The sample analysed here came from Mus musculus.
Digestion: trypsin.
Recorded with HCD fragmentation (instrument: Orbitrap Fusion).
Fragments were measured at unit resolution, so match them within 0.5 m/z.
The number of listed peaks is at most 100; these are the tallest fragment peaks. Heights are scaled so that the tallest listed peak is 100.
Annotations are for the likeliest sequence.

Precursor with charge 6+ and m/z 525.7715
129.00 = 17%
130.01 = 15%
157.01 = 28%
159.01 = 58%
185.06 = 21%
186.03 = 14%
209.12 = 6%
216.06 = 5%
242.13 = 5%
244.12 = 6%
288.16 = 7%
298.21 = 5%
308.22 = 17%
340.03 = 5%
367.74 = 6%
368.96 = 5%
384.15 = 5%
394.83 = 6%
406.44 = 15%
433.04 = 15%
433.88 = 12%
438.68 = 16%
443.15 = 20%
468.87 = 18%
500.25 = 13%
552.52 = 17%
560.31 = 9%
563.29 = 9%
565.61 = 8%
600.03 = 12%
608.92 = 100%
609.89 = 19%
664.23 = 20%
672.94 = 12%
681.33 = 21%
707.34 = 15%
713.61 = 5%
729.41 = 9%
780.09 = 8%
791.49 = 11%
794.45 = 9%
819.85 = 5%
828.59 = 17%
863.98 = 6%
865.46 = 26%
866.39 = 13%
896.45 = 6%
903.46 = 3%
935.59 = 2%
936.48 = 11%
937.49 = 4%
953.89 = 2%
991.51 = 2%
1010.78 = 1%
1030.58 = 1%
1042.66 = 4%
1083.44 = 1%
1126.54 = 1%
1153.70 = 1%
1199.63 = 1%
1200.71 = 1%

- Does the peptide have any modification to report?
  Nope.

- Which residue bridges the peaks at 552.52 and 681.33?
  The gap amounts to 128.81; the matching residue is glutamate (E) at residue mass 129.04.

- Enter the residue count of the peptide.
  27 residues long.

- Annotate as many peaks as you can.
  384.15 is y6²⁺, 991.51 is y8 +HS, 560.31 is y9²⁺ +Q, 608.92 is y10²⁺ +P, 672.94 is y11²⁺ +Q, 729.41 is y12²⁺ +I, 780.09 is y13²⁺ +T, 828.59 is y14²⁺ +P, 863.98 is y15²⁺ +A, 308.22 is b3 +VAH, 552.52 is b5 +MI, 681.33 is b6 +E, 903.46 is b16²⁺, 159.01 is W immonium

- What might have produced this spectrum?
  VAHMIEWQGWGKAPTIQPQHSHEAVRR
Reliability: 99%

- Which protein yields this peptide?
  Protein FAM131B (Fam131b, Q3TY60), residues 82 to 108.